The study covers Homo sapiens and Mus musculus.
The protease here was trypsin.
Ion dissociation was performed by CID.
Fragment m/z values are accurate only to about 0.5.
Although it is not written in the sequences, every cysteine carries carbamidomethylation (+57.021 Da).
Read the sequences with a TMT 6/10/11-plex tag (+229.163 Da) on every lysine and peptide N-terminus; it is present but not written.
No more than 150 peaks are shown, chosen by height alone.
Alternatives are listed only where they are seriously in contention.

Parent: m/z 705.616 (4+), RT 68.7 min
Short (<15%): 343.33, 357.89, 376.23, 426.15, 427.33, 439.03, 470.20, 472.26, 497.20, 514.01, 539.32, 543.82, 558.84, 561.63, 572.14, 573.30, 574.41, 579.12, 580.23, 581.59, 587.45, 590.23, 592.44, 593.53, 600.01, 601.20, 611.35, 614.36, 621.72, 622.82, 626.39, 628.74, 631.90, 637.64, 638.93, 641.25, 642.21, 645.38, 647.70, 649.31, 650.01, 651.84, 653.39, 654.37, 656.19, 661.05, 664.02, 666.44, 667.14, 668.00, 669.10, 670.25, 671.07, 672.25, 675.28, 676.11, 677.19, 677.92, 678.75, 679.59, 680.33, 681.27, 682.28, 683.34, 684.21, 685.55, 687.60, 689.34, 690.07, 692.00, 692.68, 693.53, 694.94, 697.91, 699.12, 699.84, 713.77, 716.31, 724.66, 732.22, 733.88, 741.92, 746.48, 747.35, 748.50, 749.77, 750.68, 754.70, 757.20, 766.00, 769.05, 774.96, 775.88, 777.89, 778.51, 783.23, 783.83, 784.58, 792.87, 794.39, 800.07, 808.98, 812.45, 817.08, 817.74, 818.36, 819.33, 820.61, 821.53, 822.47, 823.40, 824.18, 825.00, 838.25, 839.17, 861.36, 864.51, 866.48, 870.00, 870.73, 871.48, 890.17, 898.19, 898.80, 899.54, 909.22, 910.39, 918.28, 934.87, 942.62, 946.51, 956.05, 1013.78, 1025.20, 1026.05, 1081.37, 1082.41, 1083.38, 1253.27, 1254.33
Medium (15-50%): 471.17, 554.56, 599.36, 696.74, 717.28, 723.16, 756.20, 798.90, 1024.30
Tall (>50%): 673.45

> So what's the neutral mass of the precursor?
Taking the proton mass 1.00728 off the m/z and then multiplying by 4 gives 2818.435 Da.

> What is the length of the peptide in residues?
It contains 25 residues.

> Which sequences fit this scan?
1) LQPPEDDGPEVARPHNGQVGAPPGR (very high)

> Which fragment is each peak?
426.15 -> y4; 497.20 -> y5 +A; 554.56 -> y6 +G; 653.39 -> y7 +V; 672.25 -> y13++; 870.00 -> y17++; 580.23 -> y17+++; 599.36 -> y18+++ +G; 471.17 -> b2 +LQ; 794.39 -> b5 +PPE; 1024.30 -> b7 +DD; 1081.37 -> b8 +G; 934.87 -> b15++; 723.16 -> b18+++ +NGQ; 756.20 -> b19+++ +V; 774.96 -> b20+++ +G; 798.90 -> b21+++ +A; 593.53 -> y12++ or y18-H2O+++; 427.33 -> y4 13C; 472.26 -> b2 13C; 654.37 -> y7 13C; 1025.20 -> b7 13C; 1082.41 -> b8 13C

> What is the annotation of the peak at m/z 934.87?
The signal at m/z 934.87 corresponds to b15++, namely the first 15 residues (LQPPEDDGPEVARPH), charge 2+.

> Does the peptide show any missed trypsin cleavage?
No site was missed.

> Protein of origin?
Protein phosphatase 1 regulatory subunit 16A (Ppp1r16a, Q923M0, Mus musculus), residues 396 to 420 (other genes whose proteins hold it: 1).

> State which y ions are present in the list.
y4, y5, y6, y7, y13, y17 and y18.